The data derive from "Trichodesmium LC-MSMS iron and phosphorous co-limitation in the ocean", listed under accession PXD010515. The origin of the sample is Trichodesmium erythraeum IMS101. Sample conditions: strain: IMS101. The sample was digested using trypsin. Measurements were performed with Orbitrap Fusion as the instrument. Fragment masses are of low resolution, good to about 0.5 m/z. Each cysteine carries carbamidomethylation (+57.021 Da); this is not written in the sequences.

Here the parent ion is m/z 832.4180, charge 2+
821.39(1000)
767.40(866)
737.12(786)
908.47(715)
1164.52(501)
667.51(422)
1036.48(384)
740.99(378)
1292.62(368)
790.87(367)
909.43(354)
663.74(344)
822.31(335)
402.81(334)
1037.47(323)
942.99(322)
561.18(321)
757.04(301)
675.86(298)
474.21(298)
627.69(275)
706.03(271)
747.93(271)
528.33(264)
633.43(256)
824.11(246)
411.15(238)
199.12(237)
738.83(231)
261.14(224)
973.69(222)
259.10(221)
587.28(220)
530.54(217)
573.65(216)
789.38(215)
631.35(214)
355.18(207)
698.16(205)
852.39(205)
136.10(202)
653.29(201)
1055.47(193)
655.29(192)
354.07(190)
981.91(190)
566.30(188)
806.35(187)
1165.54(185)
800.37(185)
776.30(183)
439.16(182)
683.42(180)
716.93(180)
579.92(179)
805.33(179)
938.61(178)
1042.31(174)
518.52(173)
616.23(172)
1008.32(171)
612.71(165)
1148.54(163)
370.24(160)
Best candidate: EEIGAQQSPYSLVSR
Probability correct: 99%
Mods: none
Elemental formula: C71H114N20O26
Calculated mass: 1662.8213 Da
Matched intensity: 31%
Backbone bonds with an ion: 8 of 14
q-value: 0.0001
Source protein: Glycosyl transferase, family 2 (Tery_3371, Q10Z51)
Organism: Trichodesmium erythraeum
Order not shown by the fragments: G4-A5, P9-Y10, L12-R15
Annotated peaks: imm(Y) 136.10; b2 259.10; b3-18 354.07; b4-18 411.15; y4 474.21; y5 561.18; y7 821.39; y7 isotope 822.31; y8 908.47; y8 isotope 909.43; y9 1036.48; y9 isotope 1037.47; y10 1164.52; y10 isotope 1165.54; y12 1292.62